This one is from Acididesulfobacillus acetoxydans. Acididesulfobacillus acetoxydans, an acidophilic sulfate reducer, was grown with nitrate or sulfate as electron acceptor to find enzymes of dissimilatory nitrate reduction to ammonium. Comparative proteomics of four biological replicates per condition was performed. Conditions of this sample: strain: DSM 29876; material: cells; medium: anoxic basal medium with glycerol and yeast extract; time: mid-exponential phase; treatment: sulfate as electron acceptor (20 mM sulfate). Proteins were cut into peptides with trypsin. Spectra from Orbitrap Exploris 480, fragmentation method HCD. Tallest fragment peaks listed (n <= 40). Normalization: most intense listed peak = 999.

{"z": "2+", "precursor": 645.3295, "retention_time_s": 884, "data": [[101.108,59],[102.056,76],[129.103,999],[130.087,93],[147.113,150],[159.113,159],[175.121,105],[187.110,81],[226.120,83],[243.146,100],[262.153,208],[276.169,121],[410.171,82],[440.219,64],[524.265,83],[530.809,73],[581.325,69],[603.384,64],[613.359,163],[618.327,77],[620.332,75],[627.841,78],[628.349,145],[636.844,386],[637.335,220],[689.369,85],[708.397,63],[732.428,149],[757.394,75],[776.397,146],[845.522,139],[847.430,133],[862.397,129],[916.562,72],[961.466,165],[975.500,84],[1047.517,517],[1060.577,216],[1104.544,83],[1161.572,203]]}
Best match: KNPEELEQFR
Chance of being right: 90%
Next best: none
Modifications: none; Formula: C56H88N16O19; Monoisotopic mass: 1288.6412 Da; Precursor mass error: +2.5 ppm; Bond coverage: 3 of 9; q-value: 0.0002; Protein match: AIR synthase related protein, C-terminal domain (DEACI_1918, A0A8S0WNE0); Position in protein: 227-236; Protein's organism: Acididesulfobacillus acetoxydans; Observed mass: 1288.644 Da; Residues the ladder does not order: P3-F9
Explained peaks: a(1) at 101.108 | imm E at 102.056 | y(1) at 175.121 | b(2)-NH3 at 226.120 | b(2) at 243.146 | y(8)++ at 524.265 | y(8) at 1047.517 | y(9) at 1161.572